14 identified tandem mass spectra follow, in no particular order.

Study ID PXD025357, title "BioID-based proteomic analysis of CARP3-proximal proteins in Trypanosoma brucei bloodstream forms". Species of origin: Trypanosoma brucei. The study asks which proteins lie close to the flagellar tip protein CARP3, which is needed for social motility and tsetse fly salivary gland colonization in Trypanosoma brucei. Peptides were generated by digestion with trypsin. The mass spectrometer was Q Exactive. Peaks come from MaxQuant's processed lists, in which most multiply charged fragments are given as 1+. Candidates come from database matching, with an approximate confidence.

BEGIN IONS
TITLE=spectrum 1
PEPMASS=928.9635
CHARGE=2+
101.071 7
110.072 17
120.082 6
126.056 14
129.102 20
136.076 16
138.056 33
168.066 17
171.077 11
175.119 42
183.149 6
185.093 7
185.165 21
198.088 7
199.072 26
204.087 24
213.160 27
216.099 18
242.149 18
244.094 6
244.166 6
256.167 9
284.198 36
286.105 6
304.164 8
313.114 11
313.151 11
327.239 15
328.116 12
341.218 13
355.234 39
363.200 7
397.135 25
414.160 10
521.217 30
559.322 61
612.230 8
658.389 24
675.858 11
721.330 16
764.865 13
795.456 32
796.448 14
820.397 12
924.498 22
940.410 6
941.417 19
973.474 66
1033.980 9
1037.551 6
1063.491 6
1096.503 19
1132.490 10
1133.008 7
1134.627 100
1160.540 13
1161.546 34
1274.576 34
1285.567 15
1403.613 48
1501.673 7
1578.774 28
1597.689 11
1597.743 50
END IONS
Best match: GILGLAPGMNDENLSEAR
P(correct): 0.90
Protein match: RNA-editing substrate-binding complex 8 protein HEAT repeats domain-containing protein (Tb10.6k15.0160, Q389W5) | Location: 513-530 | Residues whose order the peaks leave open: G1-L3, A6-N10, D11-A17
Assignments:
y1: 175.119
b3: 284.198
b4: 341.218
b10: 924.498
y13: 1403.613

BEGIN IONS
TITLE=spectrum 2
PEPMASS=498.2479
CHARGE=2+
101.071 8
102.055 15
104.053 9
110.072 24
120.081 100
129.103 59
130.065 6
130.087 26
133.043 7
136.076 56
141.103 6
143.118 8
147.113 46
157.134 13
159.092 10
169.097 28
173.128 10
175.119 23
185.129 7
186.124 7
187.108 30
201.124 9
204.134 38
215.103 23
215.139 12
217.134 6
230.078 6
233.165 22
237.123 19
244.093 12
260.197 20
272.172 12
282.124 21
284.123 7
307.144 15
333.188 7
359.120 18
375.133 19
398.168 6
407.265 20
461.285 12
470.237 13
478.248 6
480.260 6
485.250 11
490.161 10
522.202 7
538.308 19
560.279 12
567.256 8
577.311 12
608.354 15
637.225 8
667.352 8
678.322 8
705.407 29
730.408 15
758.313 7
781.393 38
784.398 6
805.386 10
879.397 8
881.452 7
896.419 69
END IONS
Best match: VDNEMFLK
P(correct): 0.99
Protein match: Nucleoside hydrolase, putative (Tb07.26A24.720, Q57X73) | Location: 340-347 | Residues whose order the peaks leave open: none
Assignments:
imm. E: 102.055
imm. M: 104.053
imm. F: 120.081
y1-H2O: 129.103
y1-NH3: 130.087
y1: 147.113
a2: 187.108
b2: 215.103
y2: 260.197
internal DNE: 359.120
internal NEM: 375.133
y3: 407.265
internal DNEM: 490.161
internal NEMF: 522.202
y4: 538.308
y5: 667.352
y6: 781.393
y7-NH3: 879.397
y7: 896.419

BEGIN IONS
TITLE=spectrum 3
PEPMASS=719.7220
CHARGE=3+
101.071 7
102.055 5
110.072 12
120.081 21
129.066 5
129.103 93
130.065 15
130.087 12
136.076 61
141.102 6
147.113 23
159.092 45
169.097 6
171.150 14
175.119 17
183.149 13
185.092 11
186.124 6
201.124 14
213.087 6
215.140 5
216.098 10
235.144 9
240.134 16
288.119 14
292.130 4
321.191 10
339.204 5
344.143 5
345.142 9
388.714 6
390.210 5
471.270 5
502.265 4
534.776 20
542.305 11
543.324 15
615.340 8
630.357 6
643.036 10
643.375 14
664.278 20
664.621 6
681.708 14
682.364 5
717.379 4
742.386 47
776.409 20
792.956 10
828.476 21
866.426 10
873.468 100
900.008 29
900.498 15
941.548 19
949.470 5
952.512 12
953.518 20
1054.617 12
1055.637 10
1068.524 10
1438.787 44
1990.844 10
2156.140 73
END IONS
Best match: DDKSQESLTVLLGRPGSNLK
P(correct): 0.90
Protein match: Obg-like ATPase 1 (30M24.50, Q586U4) | Location: 7-26 | Residues whose order the peaks leave open: S4-V10, G13-R14, P15-N18
Assignments:
imm. Q: 101.071
imm. E: 102.055
y1-H2O: 129.103
y1-NH3: 130.087
y1: 147.113
y6: 615.340
y18³⁺: 643.036
y18³⁺+i: 643.375
y8: 828.476
y17²⁺: 900.008
y9: 941.548
b18²⁺: 949.470
y10: 1054.617

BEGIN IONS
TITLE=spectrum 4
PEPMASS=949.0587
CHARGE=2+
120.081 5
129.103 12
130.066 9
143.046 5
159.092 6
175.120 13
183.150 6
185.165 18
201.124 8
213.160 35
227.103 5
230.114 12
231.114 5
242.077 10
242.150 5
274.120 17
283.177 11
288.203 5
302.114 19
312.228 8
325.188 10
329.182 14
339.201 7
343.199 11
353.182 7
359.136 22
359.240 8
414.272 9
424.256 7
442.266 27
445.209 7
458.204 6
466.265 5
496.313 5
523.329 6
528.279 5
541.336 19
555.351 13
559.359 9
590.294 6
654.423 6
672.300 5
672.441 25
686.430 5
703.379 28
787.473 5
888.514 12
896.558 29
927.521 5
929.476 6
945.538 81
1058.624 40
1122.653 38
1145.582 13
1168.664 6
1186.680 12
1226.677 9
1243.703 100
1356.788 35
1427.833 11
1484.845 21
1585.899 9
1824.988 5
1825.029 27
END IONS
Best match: VLVTGALGQIGTDLSLALR
P(correct): 0.99
Protein match: L-threonine 3-dehydrogenase, mitochondrial (Tb06.5F5.290, Q583Q5) | Location: 16-34 | Residues whose order the peaks leave open: V1-L2, S15-L16
Assignments:
y1: 175.120
a2: 185.165
internal VT: 201.124
b2: 213.160
internal TGA: 230.114
internal QI: 242.150
y2: 288.203
b3: 312.228
internal VTGA: 329.182
internal TGAL: 343.199
y3: 359.240
b6-H2O: 523.329
b6: 541.336
y5: 559.359
b7: 654.423
y6: 672.441
y7: 787.473
y8: 888.514
y9-H2O: 927.521
y9: 945.538
y10: 1058.624
y11-H2O: 1168.664
y11: 1186.680
y12-NH3: 1226.677
y12: 1243.703
y13: 1356.788
y14: 1427.833
y15: 1484.845
y16: 1585.899

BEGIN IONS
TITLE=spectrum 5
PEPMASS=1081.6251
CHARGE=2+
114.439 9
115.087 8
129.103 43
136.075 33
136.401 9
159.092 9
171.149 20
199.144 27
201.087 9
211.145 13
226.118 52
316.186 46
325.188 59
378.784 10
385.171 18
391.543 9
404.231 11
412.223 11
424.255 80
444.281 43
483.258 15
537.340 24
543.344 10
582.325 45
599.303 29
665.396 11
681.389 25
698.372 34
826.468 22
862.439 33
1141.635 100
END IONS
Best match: VVASPQVVLQPSTVVDVKPIS
P(correct): 0.90
Protein match: pyridoxal kinase (Tb06.5F5.240, D6XI07) | Location: 280-300 | Residues whose order the peaks leave open: A3-Q6, V8-Q10, P11-D16, P19-S21
Assignments:
a2: 171.149
b2: 199.144
y3: 316.186
internal PQV: 325.188
internal PQVV: 424.255
y4: 444.281
internal PQVVL: 537.340
y5: 543.344
b6: 582.325
internal PSTVVD: 599.303
internal PQVVLQ: 665.396
b7: 681.389
y11: 1141.635

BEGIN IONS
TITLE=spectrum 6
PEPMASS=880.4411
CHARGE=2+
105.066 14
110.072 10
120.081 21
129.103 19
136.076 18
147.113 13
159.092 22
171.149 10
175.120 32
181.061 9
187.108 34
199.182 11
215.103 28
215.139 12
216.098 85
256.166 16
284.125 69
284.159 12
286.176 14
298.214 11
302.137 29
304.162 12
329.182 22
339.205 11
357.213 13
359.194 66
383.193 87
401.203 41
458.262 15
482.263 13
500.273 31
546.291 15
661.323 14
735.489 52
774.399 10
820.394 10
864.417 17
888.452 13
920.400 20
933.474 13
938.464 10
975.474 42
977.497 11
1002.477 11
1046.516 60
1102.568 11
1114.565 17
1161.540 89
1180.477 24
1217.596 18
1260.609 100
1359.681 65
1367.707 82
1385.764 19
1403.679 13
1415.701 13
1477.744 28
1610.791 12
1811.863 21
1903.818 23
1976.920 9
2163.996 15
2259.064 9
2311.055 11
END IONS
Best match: DVSVVVDASNLDEIER
P(correct): 0.99
Protein match: RING-type domain-containing protein (Tb10.389.0570, Q388V2) | Location: 145-160 | Residues whose order the peaks leave open: D1-V2, E13-I14
Assignments:
y1: 175.120
a2: 187.108
b2: 215.103
b3-H2O: 284.125
internal VSV: 286.176
internal VVV: 298.214
b3: 302.137
y2: 304.162
b4-H2O: 383.193
b4: 401.203
b5-H2O: 482.263
b5: 500.273
y4: 546.291
y5: 661.323
y6: 774.399
y7: 888.452
y8: 975.474
y9: 1046.516
y10: 1161.540
y11: 1260.609
y12: 1359.681

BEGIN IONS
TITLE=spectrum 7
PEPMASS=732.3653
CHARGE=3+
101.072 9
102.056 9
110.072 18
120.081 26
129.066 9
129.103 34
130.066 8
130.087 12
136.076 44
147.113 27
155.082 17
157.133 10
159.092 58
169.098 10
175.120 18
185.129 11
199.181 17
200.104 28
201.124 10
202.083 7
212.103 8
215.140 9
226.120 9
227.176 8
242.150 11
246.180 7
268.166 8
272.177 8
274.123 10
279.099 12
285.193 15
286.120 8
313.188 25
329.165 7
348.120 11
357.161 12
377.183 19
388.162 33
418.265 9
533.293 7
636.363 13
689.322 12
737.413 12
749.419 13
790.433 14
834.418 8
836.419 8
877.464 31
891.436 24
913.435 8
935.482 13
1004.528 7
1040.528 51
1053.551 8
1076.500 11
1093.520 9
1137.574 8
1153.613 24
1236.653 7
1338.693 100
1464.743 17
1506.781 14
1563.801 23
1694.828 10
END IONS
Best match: NSWLMGPAPSTAEEHELVVK
P(correct): 0.90
Protein match: Metallo-beta-lactamase domain-containing protein (Tb07.13M20.130, Q57YC7) | Location: 176-195 | Residues whose order the peaks leave open: N1-S2, P7-A8, P9-T11, A12-V18
Assignments:
imm. E: 102.056
imm. H: 110.072
y1-H2O: 129.103
y1-NH3: 130.087
y1: 147.113
imm. W: 159.092
b2: 202.083
internal GPA: 226.120
y2: 246.180
internal MGP: 286.120
internal MGPA: 357.161
b3: 388.162
y9: 1053.551
y10-NH3: 1137.574
y12: 1338.693
y14: 1506.781
y15: 1563.801
y16: 1694.828

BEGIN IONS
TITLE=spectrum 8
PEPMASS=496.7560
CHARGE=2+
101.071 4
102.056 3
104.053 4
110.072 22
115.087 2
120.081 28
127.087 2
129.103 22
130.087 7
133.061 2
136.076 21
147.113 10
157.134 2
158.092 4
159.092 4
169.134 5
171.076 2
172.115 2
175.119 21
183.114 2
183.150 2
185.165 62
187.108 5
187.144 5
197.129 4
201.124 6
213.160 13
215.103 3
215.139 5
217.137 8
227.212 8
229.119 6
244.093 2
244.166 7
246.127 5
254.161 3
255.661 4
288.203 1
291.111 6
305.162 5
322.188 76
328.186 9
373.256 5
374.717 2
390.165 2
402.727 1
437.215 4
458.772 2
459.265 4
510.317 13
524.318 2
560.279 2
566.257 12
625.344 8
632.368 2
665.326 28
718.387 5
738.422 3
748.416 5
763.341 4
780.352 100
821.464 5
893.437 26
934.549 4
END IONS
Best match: VLDVEDFR
P(correct): 0.99
Protein match: EF-hand domain-containing protein (Tb11.01.3960, Q382W6) | Location: 200-207 | Residues whose order the peaks leave open: none
Assignments:
imm. E: 102.056
imm. F: 120.081
y1-NH3: 158.092
y1: 175.119
a2: 185.165
internal DV-CO: 187.108
internal LD-CO: 201.124
b2: 213.160
internal DV: 215.103
internal LD: 229.119
y2-NH3: 305.162
y2: 322.188
b3: 328.186
y3: 437.215
y4: 566.257
y5: 665.326
y6: 780.352
y7: 893.437

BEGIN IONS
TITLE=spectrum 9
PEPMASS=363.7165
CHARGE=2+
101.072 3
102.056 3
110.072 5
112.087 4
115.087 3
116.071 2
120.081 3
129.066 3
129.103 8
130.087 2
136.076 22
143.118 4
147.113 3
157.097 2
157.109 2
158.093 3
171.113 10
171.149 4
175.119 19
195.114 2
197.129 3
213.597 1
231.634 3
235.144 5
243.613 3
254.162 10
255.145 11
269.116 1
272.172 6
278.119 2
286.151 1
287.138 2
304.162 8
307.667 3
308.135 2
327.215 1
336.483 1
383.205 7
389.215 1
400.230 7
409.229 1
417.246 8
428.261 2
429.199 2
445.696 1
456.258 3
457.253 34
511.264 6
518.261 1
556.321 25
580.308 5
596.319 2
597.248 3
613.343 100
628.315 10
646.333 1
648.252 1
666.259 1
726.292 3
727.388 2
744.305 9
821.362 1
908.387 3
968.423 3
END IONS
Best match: IGVGQPR
P(correct): 0.99
Protein match: CCT-beta (Tb11.42.0003, Q386W9) | Location: 223-229 | Residues whose order the peaks leave open: none
Assignments:
imm. Q: 101.072
imm. R-NH3: 112.087
internal GV-CO: 129.103
a2: 143.118
internal GV: 157.097
y1-H2O: 157.109
y1-NH3: 158.093
b2: 171.113
y1: 175.119
y2-H2O: 254.162
y2-NH3: 255.145
y2: 272.172
y3-NH3: 383.205
y3: 400.230
y4: 457.253
y5: 556.321
y6-NH3: 596.319
y6: 613.343

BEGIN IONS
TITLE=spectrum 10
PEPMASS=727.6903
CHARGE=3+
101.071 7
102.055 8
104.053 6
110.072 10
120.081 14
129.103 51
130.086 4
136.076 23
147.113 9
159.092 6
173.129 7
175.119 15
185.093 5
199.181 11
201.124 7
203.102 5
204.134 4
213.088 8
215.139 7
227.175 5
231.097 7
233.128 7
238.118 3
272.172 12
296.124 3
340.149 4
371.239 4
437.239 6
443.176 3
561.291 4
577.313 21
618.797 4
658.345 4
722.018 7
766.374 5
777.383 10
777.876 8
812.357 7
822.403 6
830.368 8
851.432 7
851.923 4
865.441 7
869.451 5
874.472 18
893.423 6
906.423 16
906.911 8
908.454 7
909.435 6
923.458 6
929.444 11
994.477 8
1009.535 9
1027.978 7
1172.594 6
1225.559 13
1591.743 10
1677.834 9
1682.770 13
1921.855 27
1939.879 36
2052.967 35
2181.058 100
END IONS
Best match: KLQEEYEQLTADREWSR
P(correct): 0.90
Residues whose order the peaks leave open: Y6-S16
Assignments:
imm. Q: 101.071
imm. E: 102.055
imm. Y: 136.076
imm. W: 159.092
y1: 175.119
p-NH3³⁺: 722.018
y12²⁺: 777.383
y14²⁺: 906.423
y13: 1682.770
y15-H2O: 1921.855
y15: 1939.879
y16: 2052.967
p: 2181.058

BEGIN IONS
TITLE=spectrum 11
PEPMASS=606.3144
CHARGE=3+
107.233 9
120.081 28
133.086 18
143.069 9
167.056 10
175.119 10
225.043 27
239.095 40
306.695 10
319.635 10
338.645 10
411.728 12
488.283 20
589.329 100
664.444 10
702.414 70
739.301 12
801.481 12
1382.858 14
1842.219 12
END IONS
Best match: ANSDEEVLSAVITALER
P(correct): 0.90
Protein match: Pitrilysin-like metalloprotease (Tb08.26N11.280, Q581Z6) | Location: 384-400 | Residues whose order the peaks leave open: A1-A10, A14-E16
Assignments:
y1: 175.119
y4: 488.283
y5: 589.329
y6: 702.414
y7: 801.481

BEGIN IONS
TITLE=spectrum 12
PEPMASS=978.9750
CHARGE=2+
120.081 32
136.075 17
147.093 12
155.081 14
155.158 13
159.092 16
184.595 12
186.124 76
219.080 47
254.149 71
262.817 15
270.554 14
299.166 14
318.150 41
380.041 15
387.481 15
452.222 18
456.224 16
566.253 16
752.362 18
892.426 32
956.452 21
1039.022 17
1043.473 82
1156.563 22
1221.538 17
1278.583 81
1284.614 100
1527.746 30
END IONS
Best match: GTLASGWGAISGFATQMSSK
P(correct): 0.90
Protein match: ADP-ribosylation factor GTPase activating protein 1, putative (Tb11.01.6060, Q381Z1) | Location: 224-243 | Residues whose order the peaks leave open: G1-S5, G6-W7, G8-A9, G12-F13, A14-Q16, M17-K20
Assignments:
imm. F: 120.081
imm. W: 159.092
internal MS: 219.080
b3-H2O: 254.149
y4: 452.222
y7: 752.362
y9: 956.452
y10: 1043.473
y11: 1156.563
y13: 1284.614
y15: 1527.746

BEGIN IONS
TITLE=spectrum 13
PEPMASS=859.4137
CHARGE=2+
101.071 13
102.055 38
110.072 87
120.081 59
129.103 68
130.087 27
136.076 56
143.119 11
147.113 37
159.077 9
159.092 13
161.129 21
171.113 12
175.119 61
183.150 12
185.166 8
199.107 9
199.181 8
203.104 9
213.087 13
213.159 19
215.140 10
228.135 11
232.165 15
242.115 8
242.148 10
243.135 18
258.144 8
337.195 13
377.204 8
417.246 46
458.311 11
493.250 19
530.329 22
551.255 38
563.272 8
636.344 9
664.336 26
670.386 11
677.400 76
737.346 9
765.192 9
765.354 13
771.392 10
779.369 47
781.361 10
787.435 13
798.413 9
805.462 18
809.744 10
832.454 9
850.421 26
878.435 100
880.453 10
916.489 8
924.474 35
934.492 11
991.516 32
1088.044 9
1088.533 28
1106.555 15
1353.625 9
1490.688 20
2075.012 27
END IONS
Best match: GVAHGAWDFLASETEK
P(correct): 0.99
Protein match: Rab geranylgeranyl transferase component A, putative (Tb09.160.4680, Q38ET8) | Location: 867-882 | Residues whose order the peaks leave open: G1-V2, G5-A6, W7-D8, F9-A11, S12-E13, T14-E15
Assignments:
imm. E: 102.055
imm. H: 110.072
imm. F: 120.081
a2: 129.103
y1-NH3: 130.087
y1: 147.113
imm. W: 159.092
b3: 228.135
y2-H2O: 258.144
y3: 377.204
b6: 493.250
b11²⁺: 563.272
y13-NH3²⁺: 737.346
y14²⁺: 781.361
p-H2O²⁺: 850.421
y8: 924.474
y12: 1353.625
y13: 1490.688

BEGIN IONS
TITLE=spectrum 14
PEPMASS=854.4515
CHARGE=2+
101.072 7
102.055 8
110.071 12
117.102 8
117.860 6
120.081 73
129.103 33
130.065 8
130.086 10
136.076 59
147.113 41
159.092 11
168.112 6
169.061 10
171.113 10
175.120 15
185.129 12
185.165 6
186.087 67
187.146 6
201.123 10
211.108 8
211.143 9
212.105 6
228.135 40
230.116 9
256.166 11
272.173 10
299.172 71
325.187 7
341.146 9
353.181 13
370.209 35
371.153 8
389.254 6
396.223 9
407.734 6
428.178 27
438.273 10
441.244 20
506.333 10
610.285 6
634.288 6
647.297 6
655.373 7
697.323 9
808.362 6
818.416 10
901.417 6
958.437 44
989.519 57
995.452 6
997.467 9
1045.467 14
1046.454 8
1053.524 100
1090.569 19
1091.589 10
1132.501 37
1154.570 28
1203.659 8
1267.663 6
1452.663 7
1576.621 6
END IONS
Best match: ANLAALTPSTM[+15.9949]DFLVK
P(correct): 0.99
Protein match: Aspartate aminotransferase (Tb10.70.3710, Q38BN3) | Location: 376-391 | Residues whose order the peaks leave open: A1-N2, P8-D12, F13-V15
Assignments:
imm. F: 120.081
y1-H2O: 129.103
y1-NH3: 130.086
y1: 147.113
b2-NH3: 169.061
internal LA: 185.129
b2: 186.087
internal NL: 228.135
internal LAA: 256.166
b3: 299.172
b4-NH3: 353.181
b4: 370.209
b5: 441.244
y4: 506.333
b7: 655.373
y9: 1053.524
y10: 1154.570
y11-CH4SO: 1203.659
y11: 1267.663